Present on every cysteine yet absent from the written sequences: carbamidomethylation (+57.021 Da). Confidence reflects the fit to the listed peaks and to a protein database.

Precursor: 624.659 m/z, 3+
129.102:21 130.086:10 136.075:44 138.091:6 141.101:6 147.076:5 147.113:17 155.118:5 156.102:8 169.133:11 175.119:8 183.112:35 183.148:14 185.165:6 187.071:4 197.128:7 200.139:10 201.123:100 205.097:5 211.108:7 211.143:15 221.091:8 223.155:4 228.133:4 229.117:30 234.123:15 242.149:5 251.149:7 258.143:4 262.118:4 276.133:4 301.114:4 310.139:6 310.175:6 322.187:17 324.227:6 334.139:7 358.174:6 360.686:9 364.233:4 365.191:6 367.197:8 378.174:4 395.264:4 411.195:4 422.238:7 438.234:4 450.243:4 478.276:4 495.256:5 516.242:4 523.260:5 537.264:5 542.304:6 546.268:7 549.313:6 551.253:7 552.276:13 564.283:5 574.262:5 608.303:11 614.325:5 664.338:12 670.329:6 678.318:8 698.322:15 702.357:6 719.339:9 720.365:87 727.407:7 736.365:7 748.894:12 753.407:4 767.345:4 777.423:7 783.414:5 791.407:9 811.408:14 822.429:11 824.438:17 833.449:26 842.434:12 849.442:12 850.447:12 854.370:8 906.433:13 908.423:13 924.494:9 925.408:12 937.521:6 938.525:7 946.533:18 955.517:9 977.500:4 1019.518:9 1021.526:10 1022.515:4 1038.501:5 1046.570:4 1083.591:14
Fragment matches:
y1-H2O	129.10
y1-NH3	130.09
imm Y	136.08
y2-NH3^2	147.08
y1	147.11
int(IP-CO)	183.15
int(GE)	187.07
int(NL-CO)	200.14
a2	201.12
int(FG)	205.10
b2-H2O	211.11
int(IP)	211.14
int(GY)	221.09
int(LH-CO)	223.16
int(NL)	228.13
b2	229.12
int(LH)	251.15
int(GEN)	301.11
y2	310.18
int(IIP)	324.23
int(FGE)	334.14
b3-H2O	358.17
y8^2	360.69
int(LHI)	364.23
int(NLH)	365.19
y3	367.20
int(IIPA)	395.26
int(PAGGAG)	411.20
y4	438.23
int(NLHI)	478.28
y5	495.26
y11^2	542.30
y6	552.28
y8	720.37
y15^2	748.89
y16^2	822.43
y9	833.45
b8-H2O	908.42
y10	946.53
y11	1083.59
Likeliest peptide: EVFGENLHIIPAGGAGYK, probability 99%
Backbone bonds with an ion: 12 of 17
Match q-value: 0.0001
Observed mass: 1870.955 Da

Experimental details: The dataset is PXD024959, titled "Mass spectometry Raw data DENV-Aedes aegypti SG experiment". Species in the dataset: Aedes aegypti and Dengue virus. Enzyme used for proteolysis: trypsin.